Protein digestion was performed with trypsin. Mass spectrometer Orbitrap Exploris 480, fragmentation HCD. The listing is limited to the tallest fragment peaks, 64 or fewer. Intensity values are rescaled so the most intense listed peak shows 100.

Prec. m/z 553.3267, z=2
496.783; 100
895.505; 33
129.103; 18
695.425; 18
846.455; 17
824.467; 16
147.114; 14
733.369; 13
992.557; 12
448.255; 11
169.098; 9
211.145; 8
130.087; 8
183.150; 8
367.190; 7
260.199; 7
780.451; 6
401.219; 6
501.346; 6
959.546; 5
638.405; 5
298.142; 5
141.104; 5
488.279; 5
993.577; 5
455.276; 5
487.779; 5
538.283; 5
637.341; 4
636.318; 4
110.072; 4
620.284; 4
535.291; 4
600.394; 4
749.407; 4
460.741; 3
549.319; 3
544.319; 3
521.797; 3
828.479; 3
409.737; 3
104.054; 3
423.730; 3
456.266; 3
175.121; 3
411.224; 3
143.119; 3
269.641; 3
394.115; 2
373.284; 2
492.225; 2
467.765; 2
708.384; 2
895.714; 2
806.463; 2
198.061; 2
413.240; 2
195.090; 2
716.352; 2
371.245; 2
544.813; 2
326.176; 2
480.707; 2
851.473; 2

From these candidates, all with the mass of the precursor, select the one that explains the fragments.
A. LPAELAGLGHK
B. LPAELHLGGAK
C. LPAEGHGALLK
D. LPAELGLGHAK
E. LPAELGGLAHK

Option C: LPAEGHGALLK. Ion types: b and y; matched: 10 for A, 10 for B, 18 for C, 10 for D and 10 for E.

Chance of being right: 99%
Peak assignments:
mz,ion
110.072,immonium H
129.103,y1-H2O
130.087,y1-NH3
141.104,int. PA-CO
147.114,y1
169.098,int. PA
183.150,a2
195.090,int. GH
211.145,b2
260.199,y2
298.142,int. PAE
367.190,b8^2+
373.284,y3
411.224,b4
423.730,b9^2+
448.255,y9^2+
487.779,y10-H2O^2+
488.279,y10-H2O^2+ iso1
492.225,int. PAEGH
496.783,y10^2+
501.346,y5
544.319,precursor-H2O^2+
544.813,precursor-NH3^2+
638.405,y6
695.425,y7
733.369,b8
806.463,y8-H2O
824.467,y8
846.455,b9
895.505,y9
959.546,b10
992.557,y10